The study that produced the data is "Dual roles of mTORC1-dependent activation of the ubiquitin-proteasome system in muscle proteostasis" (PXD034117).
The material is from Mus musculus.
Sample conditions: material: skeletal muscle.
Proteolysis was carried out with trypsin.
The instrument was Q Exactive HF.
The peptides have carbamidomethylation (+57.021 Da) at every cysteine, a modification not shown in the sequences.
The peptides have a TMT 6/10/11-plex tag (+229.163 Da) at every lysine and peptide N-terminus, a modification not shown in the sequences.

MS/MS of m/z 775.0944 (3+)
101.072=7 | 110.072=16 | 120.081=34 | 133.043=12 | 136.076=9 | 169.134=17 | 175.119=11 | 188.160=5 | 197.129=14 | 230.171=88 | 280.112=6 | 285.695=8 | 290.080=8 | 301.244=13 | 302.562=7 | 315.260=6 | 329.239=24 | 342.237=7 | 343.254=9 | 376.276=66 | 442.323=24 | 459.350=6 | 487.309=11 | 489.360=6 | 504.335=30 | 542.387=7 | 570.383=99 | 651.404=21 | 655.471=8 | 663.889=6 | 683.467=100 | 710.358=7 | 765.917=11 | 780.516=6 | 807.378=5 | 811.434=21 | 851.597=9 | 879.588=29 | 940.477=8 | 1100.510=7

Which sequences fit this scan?
1. VLQLPVVSGTCECFQK | secure

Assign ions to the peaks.
imm Q (101.072), imm F (120.081), imm C(cam) (133.043), internal PV-CO (169.134), internal PV (197.129), whole tag (230.171), internal CE (290.080), a1 (301.244), b1 (329.239), y1 (376.276), b2 (442.323), y2-NH3 (487.309), y2 (504.335), a3 (542.387), b3 (570.383), y3 (651.404), a4 (655.471), b4 (683.467), b5 (780.516), y4 (811.434), a6 (851.597), b6 (879.588), y5 (940.477), y6 (1100.510)